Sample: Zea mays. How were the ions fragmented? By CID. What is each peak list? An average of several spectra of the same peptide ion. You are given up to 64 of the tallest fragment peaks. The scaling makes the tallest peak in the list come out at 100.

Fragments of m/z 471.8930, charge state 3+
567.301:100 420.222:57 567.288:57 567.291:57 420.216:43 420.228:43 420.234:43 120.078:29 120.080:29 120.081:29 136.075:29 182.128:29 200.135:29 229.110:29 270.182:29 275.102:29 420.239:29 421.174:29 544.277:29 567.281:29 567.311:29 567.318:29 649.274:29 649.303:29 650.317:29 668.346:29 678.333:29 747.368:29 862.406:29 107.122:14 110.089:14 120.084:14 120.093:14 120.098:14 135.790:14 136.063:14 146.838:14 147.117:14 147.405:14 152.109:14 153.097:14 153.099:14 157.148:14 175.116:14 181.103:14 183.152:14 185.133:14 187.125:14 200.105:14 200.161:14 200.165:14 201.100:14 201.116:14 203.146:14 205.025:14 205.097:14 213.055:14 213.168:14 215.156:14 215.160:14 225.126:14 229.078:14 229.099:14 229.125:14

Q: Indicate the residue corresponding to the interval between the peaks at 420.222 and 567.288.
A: They sit 147.066 apart, and that matches phenylalanine (F) (residue mass 147.068).

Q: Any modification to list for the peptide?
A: No, none.

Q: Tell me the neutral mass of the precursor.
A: 1412.657 Da, i.e. (m/z − 1.00728) × 3.

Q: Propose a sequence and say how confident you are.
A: YQEIDPTFSGTR
Confidence: almost certain, 99%
Runners-up: none close

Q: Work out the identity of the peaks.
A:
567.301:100 [?] 420.222:57 [y_4] 567.288:57 [y_5] 567.291:57 [?] 420.216:43 [?] 420.228:43 [?] 420.234:43 [?] 120.078:29 [?] 120.080:29 [?] 120.081:29 [immonium F] 136.075:29 [immonium Y] 182.128:29 [?] 200.135:29 [?] 229.110:29 [?] 270.182:29 [?] 275.102:29 [b_2-NH3] 420.239:29 [?] 421.174:29 [b_3] 544.277:29 [?] 567.281:29 [?] 567.311:29 [?] 567.318:29 [?] 649.274:29 [b_5] 649.303:29 [?] 650.317:29 [y_6-H2O] 668.346:29 [y_6] 678.333:29 [?] 747.368:29 [y_7-H2O] 862.406:29 [y_8-H2O] 107.122:14 [?] 110.089:14 [?] 120.084:14 [?] 120.093:14 [?] 120.098:14 [?] 135.790:14 [?] 136.063:14 [?] 146.838:14 [?] 147.117:14 [?] 147.405:14 [?] 152.109:14 [?] 153.097:14 [?] 153.099:14 [?] 157.148:14 [?] 175.116:14 [y_1] 181.103:14 [?] 183.152:14 [?] 185.133:14 [?] 187.125:14 [?] 200.105:14 [?] 200.161:14 [?] 200.165:14 [?] 201.100:14 [?] 201.116:14 [?] 203.146:14 [?] 205.025:14 [?] 205.097:14 [?] 213.055:14 [?] 213.168:14 [?] 215.156:14 [?] 215.160:14 [?] 225.126:14 [?] 229.078:14 [?] 229.099:14 [?] 229.125:14 [?]

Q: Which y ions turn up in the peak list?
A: y1, y4, y5 and y6.

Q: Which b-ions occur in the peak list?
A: b3 and b5.

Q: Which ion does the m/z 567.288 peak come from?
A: Identity of m/z 567.288: y_5 - the last 5 residues (FSGTR), charge 1+.